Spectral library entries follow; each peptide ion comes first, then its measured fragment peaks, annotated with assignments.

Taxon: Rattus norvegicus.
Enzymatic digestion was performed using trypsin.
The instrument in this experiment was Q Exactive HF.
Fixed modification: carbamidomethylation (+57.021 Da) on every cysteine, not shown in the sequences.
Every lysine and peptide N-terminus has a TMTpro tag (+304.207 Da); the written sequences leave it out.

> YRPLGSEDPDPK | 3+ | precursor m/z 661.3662
```
    110.071  3
    159.076  1
    185.092  2
    213.087  4
    230.170  7
    232.177  1
    233.180  3
    240.134  1
    244.093  5
    244.165  1
    290.182  1
    305.214  8 intact tag
    315.130  2
    316.200  1
    319.210  2
    323.225  5
    370.210  1
    376.229  1
    387.237  3
    388.236  8
    388.288  8
    391.248  6
    393.253  7
    451.320  11 y1
    461.304  2
    468.279  2 b1
    547.370  3
    548.373  5 y2
    549.376  6
    580.362  2
    582.356  1
    599.267  2 internal PLGSED
    600.316  2
    605.333  2
    607.352  5 b2-NH3
    624.379  3 b2
    663.401  2 y3
    704.405  1 b3-NH3
    709.405  1
    734.362  2
    760.453  20 y4
    778.390  2
    817.490  3 b4-NH3
    838.451  1
    947.474  1
    989.526  1
    1008.583  3
    1019.533  1
    1044.477  1
    1048.490  1
    1062.503  16
    1067.520  29
    1079.617  5 a7
    1090.587  1 b7-NH3
    1093.506  5
    1096.517  1
    1107.612  10 b7
    1124.629  2
    1150.655  10
    1174.658  9
    1205.620  4 b8-NH3
    1210.677  2
    1222.639  100 b8
    1260.574  2
    1274.582  13
    1278.597  23
    1303.575  2
    1307.594  2
    1319.693  1 b9
    1336.716  2
    1362.734  4
    1367.803  6
    1416.709  1 b10-H2O
    1417.696  2 b10-NH3
    1434.719  70 b10
    1496.840  1
    1508.825  2
    1549.778  1
    1625.889  2
    1642.100  53
    1642.793  1
    1653.828  1
    1659.812  1
    1661.809  5
    1666.830  2
    1669.838  1
    1670.843  3
    1673.845  2
    1677.878  2
    1751.921  2
    1803.928  3
    1807.939  4
    1820.945  21
    1825.961  37
    1850.949  4
    1964.074  2
    1982.085  52 parent
    2069.093  2
    2184.118  1
    2285.166  1
```
Estimated probability: 0.99